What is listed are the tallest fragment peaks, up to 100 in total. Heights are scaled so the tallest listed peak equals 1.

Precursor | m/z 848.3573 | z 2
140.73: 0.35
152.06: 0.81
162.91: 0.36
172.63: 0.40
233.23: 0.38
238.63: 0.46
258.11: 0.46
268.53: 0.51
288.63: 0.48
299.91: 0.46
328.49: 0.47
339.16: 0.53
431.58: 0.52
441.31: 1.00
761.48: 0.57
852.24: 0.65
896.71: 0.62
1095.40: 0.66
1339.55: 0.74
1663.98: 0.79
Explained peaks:
1339.55	y11
258.11	b3
339.16	b4-H2O
First choice: EAGVEEADMEMDIEK
Confidence in the match: low, 60%
Observed mass: 1694.700 Da

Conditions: Biological source: Arabidopsis thaliana. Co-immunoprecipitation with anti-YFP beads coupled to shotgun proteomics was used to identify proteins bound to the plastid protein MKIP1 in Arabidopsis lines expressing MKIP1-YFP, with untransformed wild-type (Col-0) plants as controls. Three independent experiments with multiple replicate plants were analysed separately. Sample conditions: strain: Col-0; extract: anti-YFP co-immunoprecipitate. The protease here was trypsin. MS instrument: Q Exactive. The peak lists were processed by MaxQuant, which moves fragments of known charge to their 1+ m/z.